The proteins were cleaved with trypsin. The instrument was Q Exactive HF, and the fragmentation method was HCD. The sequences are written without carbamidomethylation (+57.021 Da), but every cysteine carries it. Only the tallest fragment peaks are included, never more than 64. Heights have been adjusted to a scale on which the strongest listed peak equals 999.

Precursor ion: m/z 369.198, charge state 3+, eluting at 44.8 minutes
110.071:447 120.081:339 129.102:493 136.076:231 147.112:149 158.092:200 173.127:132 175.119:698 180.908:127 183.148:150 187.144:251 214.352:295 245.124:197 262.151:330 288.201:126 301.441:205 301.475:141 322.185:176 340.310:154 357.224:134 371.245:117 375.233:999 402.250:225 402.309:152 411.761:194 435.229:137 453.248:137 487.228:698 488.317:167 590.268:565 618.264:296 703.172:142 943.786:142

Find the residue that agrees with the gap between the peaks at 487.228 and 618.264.
The gap is 131.036, which matches methionine (M), residue mass 131.040.

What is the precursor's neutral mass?
1104.572 Da, which is the difference m/z − 1.00728 multiplied by 3.

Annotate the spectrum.
y1 +R (175.119) | y2 +S (262.151) | y3 +L (375.233) | y4 +L (488.317) | b4 (487.228) | b5 +M (618.264) | y1-NH3 (158.092) | y2-NH3 (245.124) | y3-H2O (357.224) | a5 (590.268)

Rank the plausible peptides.
1) ERSNMLLSR: 99%

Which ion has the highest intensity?
It is y3 at m/z 375.233: the last 3 residues (LSR), charge 1+.

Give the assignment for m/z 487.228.
Identity of m/z 487.228: b4 - the first 4 residues (ERSN), charge 1+.